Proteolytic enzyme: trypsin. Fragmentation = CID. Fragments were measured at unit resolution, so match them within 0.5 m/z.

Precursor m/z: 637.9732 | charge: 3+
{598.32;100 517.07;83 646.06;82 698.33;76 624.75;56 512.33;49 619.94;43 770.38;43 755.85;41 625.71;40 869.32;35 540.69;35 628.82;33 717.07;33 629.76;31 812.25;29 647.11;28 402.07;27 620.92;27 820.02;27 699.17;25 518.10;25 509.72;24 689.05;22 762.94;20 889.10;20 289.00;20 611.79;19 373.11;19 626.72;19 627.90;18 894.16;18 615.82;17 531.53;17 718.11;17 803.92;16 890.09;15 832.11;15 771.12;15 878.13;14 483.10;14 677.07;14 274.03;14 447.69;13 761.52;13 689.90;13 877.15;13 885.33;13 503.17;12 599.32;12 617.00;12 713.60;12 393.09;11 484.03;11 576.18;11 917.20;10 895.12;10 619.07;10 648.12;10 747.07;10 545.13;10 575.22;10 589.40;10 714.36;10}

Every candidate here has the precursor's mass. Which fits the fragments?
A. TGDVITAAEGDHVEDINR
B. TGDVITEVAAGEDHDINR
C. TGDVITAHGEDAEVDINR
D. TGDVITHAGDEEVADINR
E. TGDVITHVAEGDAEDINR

E. b and y ions matched to peaks: 15 for A, 14 for B, 14 for C, 14 for D and 24 for E.

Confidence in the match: 99%
Peak assignments: {"289.00": "y2", "402.07": "y3", "517.07": "y4", "646.06": "y5", "717.07": "y6", "832.11": "y7", "889.10": "y8", "509.72": "y9²⁺", "545.13": "y10²⁺", "713.60": "y13²⁺", "770.38": "y14²⁺", "820.02": "y15²⁺", "877.15": "y16²⁺", "274.03": "b3", "373.11": "b4", "894.16": "b9", "447.69": "b9²⁺", "512.33": "b10²⁺", "540.69": "b11²⁺", "598.32": "b12²⁺", "698.33": "b14²⁺", "755.85": "b15²⁺", "812.25": "b16²⁺", "869.32": "b17²⁺", "624.75": "b13-H2O²⁺", "518.10": "y4 isotope", "647.11": "y5 isotope", "718.11": "y6 isotope", "895.12": "b9 isotope"}